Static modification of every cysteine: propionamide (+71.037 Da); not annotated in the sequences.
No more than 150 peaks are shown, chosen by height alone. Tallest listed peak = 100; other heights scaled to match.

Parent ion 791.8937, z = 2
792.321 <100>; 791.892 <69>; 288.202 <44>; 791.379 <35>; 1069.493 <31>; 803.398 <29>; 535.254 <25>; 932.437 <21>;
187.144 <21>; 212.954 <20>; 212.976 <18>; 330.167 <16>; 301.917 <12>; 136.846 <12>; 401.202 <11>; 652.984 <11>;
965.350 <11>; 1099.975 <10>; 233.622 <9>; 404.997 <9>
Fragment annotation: y2 +LR = 288.202 | y8 = 803.398 | y9 +E = 932.437 | y10 +H = 1069.493 | y10(2+) = 535.254 | b3 +TLD = 330.167 | b4 +A = 401.202 | a2 = 187.144 | precursor(2+) = 791.892
Proposed peptide: TLDALHEGTGGQDLR
Confidence: fairly confident
Runners-up: none in contention
Monoisotopic mass: 1581.7747 Da
Mass error: -1.2 ppm
Protein's organism: Bos taurus
Stretches of unproven order: T1-D3, G8-D13, L14-R15

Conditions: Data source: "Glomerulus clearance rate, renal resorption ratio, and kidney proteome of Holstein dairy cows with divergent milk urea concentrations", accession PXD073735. The sample was obtained from Bos taurus. Conditions of this sample: strain: German Holstein; material: kidney cortex and medulla; medium: total mixed ration, 15% crude protein. The enzyme used for digestion was trypsin. Instrument = Q Exactive HF.